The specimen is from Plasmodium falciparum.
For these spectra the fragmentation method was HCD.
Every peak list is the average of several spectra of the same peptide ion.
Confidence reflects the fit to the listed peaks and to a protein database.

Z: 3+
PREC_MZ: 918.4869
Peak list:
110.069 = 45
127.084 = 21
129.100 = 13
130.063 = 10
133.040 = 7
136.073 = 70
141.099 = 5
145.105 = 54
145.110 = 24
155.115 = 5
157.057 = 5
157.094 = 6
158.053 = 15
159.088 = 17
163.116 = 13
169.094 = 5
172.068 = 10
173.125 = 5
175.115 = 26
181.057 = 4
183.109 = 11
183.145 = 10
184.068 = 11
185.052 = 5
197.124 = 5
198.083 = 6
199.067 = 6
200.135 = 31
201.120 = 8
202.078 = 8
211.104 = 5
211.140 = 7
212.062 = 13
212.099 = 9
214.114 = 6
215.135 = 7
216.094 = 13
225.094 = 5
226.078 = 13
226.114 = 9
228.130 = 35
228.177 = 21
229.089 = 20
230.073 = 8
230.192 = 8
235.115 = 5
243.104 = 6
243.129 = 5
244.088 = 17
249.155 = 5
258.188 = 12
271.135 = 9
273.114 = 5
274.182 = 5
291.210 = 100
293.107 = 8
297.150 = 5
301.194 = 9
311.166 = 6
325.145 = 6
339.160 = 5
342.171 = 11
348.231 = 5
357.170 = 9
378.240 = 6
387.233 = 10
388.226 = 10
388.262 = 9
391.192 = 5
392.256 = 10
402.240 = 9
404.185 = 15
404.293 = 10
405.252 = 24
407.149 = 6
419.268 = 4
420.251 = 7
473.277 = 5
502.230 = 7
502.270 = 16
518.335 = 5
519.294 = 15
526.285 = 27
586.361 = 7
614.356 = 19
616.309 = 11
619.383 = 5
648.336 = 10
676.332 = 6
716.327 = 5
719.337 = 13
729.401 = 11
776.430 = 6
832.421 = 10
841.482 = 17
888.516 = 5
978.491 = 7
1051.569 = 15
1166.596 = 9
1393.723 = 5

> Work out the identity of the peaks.
y(1) (175.115); y(2) (274.182); y(3) (388.226); y(4) (502.270); y(5) (616.309); y(6) (888.516); y(7) (1051.569); y(7)^2+ (526.285); y(8) (1166.596); y(10) (1393.723); b(1) (258.188); b(2) (387.233); b(4) (614.356); b(6) (841.482); y(4)-NH3^2+ (243.129); a(1) (230.192); a(3) (473.277); a(4) (586.361); internal ENI-H2O (339.160); internal NIN (342.171); internal ENI (357.170); internal NLY (391.192); internal YEN (407.149); immonium Y (136.073); intact tag (145.110)

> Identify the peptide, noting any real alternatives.
(+144.10)-IENINLYENLNIDYK(+144.10)NNNVR (secure, 99%)

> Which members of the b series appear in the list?
b1, b2, b4 and b6.